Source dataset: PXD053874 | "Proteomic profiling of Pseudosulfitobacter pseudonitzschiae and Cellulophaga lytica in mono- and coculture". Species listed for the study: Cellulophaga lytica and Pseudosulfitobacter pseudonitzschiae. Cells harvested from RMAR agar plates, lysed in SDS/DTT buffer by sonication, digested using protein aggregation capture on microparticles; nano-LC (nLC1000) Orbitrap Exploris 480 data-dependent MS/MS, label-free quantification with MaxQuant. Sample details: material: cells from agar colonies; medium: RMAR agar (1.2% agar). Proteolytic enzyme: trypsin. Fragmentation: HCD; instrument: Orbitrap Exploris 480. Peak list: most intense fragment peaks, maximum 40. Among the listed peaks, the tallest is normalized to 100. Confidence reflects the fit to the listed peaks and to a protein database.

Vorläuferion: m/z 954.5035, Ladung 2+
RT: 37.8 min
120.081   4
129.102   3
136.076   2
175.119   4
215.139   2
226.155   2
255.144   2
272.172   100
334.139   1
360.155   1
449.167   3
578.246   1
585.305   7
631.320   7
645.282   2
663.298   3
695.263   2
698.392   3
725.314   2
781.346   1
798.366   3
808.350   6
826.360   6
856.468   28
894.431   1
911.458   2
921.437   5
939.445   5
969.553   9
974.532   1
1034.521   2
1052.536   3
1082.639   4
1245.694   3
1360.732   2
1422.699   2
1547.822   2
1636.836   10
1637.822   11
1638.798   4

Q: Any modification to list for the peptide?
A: No.

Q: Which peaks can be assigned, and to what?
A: [(175.119, "y1"), (272.172, "y2"), (631.320, "y5"), (856.468, "y7"), (969.553, "y8"), (1082.639, "y9"), (1245.694, "y10"), (1360.732, "y11"), (215.139, "b2"), (663.298, "b6"), (826.360, "b7"), (939.445, "b8"), (1052.536, "b9"), (1636.836, "b14"), (255.144, "y2-17"), (645.282, "b6-18"), (808.350, "b7-18"), (921.437, "b8-18"), (1034.521, "b9-18"), (798.366, "a7"), (226.155, "int PK"), (334.139, "int FGE"), (360.155, "int PFD"), (449.167, "int FGED"), (585.305, "int PKPFD"), (120.081, "imm(F)"), (136.076, "imm(Y)")]

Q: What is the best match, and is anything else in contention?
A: LTFGEDYIIPKPFDPR
Confidence in the match: almost certain
Competing matches: none